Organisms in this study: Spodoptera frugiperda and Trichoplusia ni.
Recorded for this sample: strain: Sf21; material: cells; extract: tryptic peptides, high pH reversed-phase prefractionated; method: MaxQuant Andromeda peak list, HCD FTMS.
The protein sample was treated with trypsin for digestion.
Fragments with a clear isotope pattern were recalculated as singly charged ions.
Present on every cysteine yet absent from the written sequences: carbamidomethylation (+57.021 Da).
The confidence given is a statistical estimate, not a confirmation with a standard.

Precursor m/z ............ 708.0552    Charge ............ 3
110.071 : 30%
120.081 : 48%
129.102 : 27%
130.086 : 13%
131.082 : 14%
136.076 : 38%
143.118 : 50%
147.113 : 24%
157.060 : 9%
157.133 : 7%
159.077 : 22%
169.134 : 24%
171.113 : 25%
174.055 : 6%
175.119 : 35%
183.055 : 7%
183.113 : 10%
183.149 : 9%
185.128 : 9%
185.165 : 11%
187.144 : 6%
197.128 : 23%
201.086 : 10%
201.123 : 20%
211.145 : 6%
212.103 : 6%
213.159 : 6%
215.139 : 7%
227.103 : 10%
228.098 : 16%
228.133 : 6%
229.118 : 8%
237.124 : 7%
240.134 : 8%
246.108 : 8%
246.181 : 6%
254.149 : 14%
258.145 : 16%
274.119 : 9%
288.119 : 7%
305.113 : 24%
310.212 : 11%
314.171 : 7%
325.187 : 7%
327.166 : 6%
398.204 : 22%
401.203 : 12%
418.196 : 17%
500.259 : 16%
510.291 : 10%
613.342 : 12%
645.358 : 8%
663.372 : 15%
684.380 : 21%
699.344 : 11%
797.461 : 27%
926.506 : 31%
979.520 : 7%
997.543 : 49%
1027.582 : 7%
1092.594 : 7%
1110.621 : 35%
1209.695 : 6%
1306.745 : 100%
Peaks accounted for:
mz,ion
110.071,imm. H
131.082,int(SA-CO)
143.118,a2
157.133,int(AL-CO)
159.077,int(SA)
169.134,int(PV-CO)
171.113,b2
175.119,y1
183.113,int(LS-H2O)
185.128,int(AL)
185.165,int(VL-CO)
187.144,int(LT-CO)
197.128,int(PV)
201.086,int(AE)
201.123,int(LS)
213.159,int(VL)
215.139,int(LT)
227.103,int(EP)
228.098,int(SSA-H2O)
240.134,b3-H2O
246.108,int(SSA)
258.145,b3
288.119,int(SAE)
310.212,int(PVL)
314.171,int(LAE)
327.166,b4-H2O
398.204,b5-H2O
401.203,int(LSAE)
500.259,y4
510.291,int(PVLAE)
613.342,y5
645.358,y12-NH3(2+)
684.380,y6
797.461,y7
926.506,y8
997.543,y9
1110.621,y10
1209.695,y11
1306.745,y12
Proposed peptide: GLSSALSAEPVLAELALTHSR
Chance of being right: 99%
Modified residues: none
Chemical formula: C92H156N26O31
Monoisotopic mass: 2121.1430 Da
Intensity explained: 69%
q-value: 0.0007